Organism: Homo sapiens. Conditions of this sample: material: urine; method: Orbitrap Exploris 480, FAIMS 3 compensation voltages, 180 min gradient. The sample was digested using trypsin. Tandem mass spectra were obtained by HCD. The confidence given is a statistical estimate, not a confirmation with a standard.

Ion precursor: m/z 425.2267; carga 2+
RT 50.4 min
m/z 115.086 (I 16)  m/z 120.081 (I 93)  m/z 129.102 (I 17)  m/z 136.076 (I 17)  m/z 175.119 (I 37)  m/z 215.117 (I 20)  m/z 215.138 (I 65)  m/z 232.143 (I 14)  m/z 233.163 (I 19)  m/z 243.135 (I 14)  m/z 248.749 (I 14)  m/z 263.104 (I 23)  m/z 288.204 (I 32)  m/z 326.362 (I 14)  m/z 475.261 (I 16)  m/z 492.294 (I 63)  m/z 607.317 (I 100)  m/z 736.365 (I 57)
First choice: LEDFLGR
Chance of being right: 99%
Calculated mass: 848.4392 Da
Mass error: -0.4 ppm
Share of listed intensity explained: 77%
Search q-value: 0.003
Protein match: von Willebrand factor A domain-containing protein 7 (VWA7, Q9Y334)
Protein positions: 74-80
Neutral mass: 848.439 Da
Peak assignments: y1 +R (175.12), y2 +G (232.14), y4 +FL (492.29), y5 +D (607.32), y6 +E (736.37), b2 +LE (243.14), y2-NH3 (215.12), a2 (215.14), DF internal (263.10), imm F (120.08)